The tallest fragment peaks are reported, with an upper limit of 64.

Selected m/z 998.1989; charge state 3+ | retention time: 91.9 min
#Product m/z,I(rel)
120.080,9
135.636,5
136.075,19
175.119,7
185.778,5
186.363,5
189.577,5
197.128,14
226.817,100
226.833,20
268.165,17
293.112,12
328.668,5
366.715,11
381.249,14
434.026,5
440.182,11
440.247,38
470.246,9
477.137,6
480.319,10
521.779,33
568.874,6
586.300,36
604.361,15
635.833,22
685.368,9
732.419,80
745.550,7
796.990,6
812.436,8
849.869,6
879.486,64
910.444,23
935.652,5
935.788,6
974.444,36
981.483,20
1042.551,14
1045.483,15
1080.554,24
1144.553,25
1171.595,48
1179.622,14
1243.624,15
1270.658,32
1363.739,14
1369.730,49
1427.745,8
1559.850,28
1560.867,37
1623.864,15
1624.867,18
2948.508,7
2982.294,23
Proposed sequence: (tmtpro)-EGLQFYEVVPVALVVAGTQM(ox)ATGHR
Confidence in the match: almost certain
Mods: a TMTpro tag on the N-terminus and oxidation on M20; Molecular formula: C128[13C]7H215N33[15N]2O39S; Theoretical neutral mass: 2991.5813 Da; Mass error: -2.1 ppm; Explained intensity: 60%; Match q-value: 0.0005; Residues whose order the peaks leave open: E1-L3, P10-V11, A12-L13, G17-A21, T22-H24
Peak annotations: 120.08 is imm(F), 136.08 is imm(Y), 175.12 is y1, 197.13 is int. VP, 268.17 is int. PVA, 293.11 is int. YE, 381.25 is int. PVAL, 440.18 is int. FYE, 470.25 is y4, 480.32 is int. PVALV, 604.36 is b3, 732.42 is b4, 812.44 is y16(2+), 879.49 is b5, 910.44 is y9-64, 974.44 is y9, 981.48 is y10-64, 1042.55 is b6, 1045.48 is y10, 1080.55 is y11-64, 1144.55 is y11, 1171.60 is b7, 1179.62 is y12-64, 1243.62 is y12, 1270.66 is b8, 1363.74 is y14-64, 1369.73 is b9, 1427.75 is y14, 1623.86 is y16, 1624.87 is y16 13C

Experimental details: The proteins had been digested by trypsin. MS instrument: Orbitrap Fusion Lumos.